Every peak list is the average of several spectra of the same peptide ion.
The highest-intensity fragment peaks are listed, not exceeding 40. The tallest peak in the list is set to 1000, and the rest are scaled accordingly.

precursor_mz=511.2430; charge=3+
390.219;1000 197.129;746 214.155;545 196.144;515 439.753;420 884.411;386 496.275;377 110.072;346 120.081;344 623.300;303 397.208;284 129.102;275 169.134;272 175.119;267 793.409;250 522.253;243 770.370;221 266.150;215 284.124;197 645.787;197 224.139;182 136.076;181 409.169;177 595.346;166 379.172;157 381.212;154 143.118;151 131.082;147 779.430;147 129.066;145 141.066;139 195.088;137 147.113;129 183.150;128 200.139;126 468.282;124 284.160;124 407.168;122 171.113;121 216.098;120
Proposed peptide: QLPDGHNFTLMCR - 0.99
Modified residues: none
Elemental formula: C65H102N20O19S2
Bond coverage: 7 of 12
Protein: Uncharacterized protein YciO (yciO, P0AFR4)
Order not shown by the fragments: Q1-L2, P3-H6, M11-C12
Ion assignments: 110.072 immonium H, 120.081 immonium F, 175.119 y1, 214.155 a2, 224.139 b2-18, 407.168 int. PDGH, 409.169 y3, 522.253 y4, 623.300 y5, 645.787 y11^2, 770.370 y6, 884.411 y7

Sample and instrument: The sample material stems from Escherichia coli. Fragmentation type: HCD.